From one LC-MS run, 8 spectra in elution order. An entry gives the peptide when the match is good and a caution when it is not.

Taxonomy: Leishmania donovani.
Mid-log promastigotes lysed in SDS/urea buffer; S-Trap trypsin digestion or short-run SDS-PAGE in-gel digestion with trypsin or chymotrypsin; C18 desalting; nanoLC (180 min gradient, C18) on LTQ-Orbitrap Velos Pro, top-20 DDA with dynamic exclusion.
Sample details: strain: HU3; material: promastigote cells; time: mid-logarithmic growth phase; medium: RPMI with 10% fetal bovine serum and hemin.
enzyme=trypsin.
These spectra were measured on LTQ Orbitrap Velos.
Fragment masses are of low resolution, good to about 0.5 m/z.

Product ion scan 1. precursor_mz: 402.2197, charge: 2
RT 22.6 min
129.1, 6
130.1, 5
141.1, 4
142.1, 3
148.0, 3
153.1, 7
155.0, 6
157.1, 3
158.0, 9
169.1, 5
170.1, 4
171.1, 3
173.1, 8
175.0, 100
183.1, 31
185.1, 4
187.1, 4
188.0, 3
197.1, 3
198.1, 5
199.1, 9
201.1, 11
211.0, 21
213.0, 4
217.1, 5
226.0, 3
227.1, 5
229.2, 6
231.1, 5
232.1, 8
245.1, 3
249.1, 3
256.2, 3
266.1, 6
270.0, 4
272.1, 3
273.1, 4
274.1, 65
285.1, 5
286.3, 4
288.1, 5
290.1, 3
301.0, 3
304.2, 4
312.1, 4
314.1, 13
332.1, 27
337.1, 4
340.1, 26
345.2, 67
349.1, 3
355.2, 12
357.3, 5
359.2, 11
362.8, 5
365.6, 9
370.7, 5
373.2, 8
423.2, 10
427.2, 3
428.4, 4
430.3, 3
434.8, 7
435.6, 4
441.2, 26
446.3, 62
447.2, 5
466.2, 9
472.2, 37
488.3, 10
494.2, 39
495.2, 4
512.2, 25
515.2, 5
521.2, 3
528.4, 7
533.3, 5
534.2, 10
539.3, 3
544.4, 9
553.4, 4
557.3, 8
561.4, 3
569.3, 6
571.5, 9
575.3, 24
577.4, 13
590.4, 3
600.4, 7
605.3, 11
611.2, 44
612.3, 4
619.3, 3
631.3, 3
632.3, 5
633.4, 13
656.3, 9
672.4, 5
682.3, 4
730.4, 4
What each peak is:
158.0	y1-NH3
175.0	y1
288.1	y2
359.2	y3
446.3	y4
447.2	y4 13C
515.2	b5
Leading candidate: C[Carbamidomethyl]PVSALR isolated at M+1
Confidence: very low
Other candidates: EPSGTKGK (very low)
More than one sequence is compatible with the scan.

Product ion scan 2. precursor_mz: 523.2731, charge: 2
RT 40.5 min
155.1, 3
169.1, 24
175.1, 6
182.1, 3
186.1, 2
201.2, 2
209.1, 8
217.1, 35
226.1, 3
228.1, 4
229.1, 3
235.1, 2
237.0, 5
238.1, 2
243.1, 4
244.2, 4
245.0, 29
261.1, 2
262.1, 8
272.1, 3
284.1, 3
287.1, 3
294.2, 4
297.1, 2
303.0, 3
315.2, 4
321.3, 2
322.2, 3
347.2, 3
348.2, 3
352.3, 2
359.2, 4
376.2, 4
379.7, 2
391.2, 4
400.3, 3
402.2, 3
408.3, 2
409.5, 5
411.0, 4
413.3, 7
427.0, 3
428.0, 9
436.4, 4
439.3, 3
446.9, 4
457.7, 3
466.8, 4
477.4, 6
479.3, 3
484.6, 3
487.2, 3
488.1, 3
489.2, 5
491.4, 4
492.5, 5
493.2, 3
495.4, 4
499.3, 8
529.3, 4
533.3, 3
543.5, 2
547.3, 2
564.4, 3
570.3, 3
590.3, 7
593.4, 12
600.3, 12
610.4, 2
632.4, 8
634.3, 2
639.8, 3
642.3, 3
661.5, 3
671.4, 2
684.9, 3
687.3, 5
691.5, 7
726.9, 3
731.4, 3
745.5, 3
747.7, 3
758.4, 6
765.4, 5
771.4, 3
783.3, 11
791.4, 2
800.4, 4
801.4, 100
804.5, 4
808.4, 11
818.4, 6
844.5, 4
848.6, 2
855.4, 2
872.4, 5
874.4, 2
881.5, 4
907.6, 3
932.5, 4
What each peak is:
217.1	a2
245.0	b2
284.1	b3-H2O
315.2	y3
359.2	b4
402.2	y4
499.3	y5
547.3	b6
600.3	y6
687.3	y7
783.3	y9-H2O
801.4	y9
932.5	y10
Leading candidate: LMGGSTPSPAK
Confidence: fairly high
Molecular formula: C44H76N12O15S
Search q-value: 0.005

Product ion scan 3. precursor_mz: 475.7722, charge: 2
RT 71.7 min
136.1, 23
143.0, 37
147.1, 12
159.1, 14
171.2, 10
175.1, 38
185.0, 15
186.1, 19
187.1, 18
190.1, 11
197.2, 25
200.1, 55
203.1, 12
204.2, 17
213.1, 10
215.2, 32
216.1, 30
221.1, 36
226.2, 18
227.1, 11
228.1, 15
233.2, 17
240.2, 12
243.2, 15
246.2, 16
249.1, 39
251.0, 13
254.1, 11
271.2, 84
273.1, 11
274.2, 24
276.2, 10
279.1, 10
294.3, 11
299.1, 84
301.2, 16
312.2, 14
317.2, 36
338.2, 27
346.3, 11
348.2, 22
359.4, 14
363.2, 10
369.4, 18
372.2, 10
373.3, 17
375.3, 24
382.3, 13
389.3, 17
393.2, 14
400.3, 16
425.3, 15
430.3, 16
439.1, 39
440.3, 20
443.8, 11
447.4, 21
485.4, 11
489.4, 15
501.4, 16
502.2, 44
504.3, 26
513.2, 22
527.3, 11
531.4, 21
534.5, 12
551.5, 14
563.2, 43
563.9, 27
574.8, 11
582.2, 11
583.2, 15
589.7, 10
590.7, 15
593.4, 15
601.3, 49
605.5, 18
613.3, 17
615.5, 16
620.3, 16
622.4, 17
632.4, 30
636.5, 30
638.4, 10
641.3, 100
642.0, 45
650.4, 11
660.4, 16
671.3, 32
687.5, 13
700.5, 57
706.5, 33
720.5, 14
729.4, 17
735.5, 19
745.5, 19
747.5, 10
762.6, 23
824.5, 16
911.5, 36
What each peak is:
136.1	Imm-Y
147.1	y1
186.1	y2-H2O
204.2	y2
299.1	y3-H2O
317.2	y3
372.2	b4
636.5	y6
729.4	b7-H2O
735.5	y7
747.5	b7
Leading candidate: NTVGYVLGK
Confidence: low

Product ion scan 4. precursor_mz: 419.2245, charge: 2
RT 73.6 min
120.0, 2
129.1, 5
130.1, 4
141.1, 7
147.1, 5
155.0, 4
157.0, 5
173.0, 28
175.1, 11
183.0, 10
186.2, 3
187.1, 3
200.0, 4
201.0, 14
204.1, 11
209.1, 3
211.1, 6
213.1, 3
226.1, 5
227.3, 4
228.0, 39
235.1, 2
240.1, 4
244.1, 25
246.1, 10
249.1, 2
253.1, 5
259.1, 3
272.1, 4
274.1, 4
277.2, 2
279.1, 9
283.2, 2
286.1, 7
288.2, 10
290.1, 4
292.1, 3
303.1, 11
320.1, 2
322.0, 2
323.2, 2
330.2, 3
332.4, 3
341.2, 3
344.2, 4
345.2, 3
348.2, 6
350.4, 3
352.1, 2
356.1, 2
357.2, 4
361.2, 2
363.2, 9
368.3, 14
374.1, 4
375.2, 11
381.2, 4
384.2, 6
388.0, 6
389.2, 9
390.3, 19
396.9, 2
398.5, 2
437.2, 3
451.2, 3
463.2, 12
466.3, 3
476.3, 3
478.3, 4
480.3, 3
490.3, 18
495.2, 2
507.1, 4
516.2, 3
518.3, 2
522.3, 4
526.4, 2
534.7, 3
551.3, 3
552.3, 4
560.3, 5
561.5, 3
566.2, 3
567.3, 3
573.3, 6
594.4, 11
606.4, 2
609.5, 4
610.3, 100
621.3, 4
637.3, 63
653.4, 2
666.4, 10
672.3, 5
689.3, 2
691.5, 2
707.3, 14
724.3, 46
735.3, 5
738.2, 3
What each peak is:
120.0	Imm-F
129.1	y1-H2O
147.1	y1
186.2	y2-H2O
187.1	y2-NH3
204.1	y2
211.1	b2-NH3
228.0	b2
286.1	y3-NH3
303.1	y3
357.2	b3-H2O
363.2	y6++
375.2	b3
463.2	y4
610.3	y5
707.3	y6-NH3
724.3	y6
Leading candidate: INFC[Carbamidomethyl]VGK
Confidence: fairly high
Molecular formula: C37H60N10O10S
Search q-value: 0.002

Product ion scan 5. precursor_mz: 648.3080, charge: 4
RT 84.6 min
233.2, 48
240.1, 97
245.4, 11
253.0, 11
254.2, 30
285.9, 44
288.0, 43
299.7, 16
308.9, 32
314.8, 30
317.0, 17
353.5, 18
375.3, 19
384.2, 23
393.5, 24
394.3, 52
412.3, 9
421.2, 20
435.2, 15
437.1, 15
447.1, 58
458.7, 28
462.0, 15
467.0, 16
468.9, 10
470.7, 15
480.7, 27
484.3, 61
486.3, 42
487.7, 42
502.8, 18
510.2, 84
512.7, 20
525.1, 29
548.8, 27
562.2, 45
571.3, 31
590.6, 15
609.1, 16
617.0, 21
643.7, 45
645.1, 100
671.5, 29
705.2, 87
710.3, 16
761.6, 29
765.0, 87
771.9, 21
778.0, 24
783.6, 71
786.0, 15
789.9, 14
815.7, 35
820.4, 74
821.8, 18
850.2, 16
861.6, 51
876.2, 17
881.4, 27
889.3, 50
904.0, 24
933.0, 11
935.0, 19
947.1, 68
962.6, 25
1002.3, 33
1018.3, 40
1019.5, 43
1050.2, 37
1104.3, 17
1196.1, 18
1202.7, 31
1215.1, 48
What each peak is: none
Leading candidate: none found

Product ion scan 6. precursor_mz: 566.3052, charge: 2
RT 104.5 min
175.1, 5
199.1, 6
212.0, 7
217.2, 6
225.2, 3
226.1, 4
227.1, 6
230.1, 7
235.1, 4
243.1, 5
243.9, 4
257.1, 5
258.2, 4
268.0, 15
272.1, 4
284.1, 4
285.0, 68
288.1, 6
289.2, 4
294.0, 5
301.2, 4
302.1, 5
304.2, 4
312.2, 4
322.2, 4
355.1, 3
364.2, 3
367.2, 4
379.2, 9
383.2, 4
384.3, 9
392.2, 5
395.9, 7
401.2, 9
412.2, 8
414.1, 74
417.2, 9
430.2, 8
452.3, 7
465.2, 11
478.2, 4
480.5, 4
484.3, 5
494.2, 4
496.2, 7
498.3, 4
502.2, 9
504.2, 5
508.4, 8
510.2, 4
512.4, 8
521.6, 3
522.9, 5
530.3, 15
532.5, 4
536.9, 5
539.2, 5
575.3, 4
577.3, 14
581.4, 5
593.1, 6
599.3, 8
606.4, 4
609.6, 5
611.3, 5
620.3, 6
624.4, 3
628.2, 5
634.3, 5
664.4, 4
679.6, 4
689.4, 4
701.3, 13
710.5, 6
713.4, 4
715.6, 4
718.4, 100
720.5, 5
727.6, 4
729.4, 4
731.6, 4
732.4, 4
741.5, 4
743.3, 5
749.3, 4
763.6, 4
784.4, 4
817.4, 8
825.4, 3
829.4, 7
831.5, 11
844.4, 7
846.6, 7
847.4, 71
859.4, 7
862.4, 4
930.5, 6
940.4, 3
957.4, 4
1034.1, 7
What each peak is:
175.1	y1
257.1	a2
268.0	b2-NH3
285.0	b2
304.2	y2-H2O
322.2	y2
414.1	b3
508.4	y4
624.4	b5
701.3	y6-NH3
718.4	y6
847.4	y7
957.4	b8
Leading candidate: FHEPLSVFR
Confidence: medium

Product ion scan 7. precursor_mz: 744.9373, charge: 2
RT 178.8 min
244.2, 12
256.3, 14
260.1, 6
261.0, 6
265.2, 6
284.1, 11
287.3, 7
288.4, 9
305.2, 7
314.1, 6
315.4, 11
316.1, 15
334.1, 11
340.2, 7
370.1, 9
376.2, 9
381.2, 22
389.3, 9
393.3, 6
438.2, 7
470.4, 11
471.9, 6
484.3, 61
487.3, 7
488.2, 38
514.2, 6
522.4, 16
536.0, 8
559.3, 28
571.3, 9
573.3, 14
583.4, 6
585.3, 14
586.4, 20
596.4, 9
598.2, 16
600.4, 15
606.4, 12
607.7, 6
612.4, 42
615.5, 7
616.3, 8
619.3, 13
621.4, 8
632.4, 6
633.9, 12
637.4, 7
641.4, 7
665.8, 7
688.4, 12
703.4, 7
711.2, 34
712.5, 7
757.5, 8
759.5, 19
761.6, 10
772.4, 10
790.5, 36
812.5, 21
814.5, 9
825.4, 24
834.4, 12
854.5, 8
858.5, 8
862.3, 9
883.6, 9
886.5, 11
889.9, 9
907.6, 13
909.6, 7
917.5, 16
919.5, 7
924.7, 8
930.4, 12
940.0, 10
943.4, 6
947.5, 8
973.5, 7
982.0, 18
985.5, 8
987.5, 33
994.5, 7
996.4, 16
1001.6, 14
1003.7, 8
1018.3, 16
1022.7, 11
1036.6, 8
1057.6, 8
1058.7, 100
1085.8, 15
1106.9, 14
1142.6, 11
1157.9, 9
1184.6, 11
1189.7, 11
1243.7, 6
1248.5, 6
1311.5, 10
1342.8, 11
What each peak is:
260.1	y2
284.1	b3-H2O
484.3	b5-H2O
488.2	y4
559.3	y5
641.4	y6-NH3
757.5	y7
858.5	y8
930.4	b9
973.5	a10
987.5	y9
1001.6	b10
1342.8	b13
Leading candidate: STITVETVVAEVLK
Confidence: medium

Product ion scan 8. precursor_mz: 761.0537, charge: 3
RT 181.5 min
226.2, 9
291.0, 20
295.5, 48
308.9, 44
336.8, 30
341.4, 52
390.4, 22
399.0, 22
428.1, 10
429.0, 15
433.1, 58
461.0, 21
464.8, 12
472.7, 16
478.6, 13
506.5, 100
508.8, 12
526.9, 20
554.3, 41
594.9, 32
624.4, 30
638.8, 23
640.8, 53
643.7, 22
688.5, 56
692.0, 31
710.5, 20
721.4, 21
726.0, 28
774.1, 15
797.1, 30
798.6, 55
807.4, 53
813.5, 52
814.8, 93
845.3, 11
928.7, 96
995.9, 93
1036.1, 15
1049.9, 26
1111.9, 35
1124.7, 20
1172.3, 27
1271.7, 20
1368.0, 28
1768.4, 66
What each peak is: none
Leading candidate: unidentified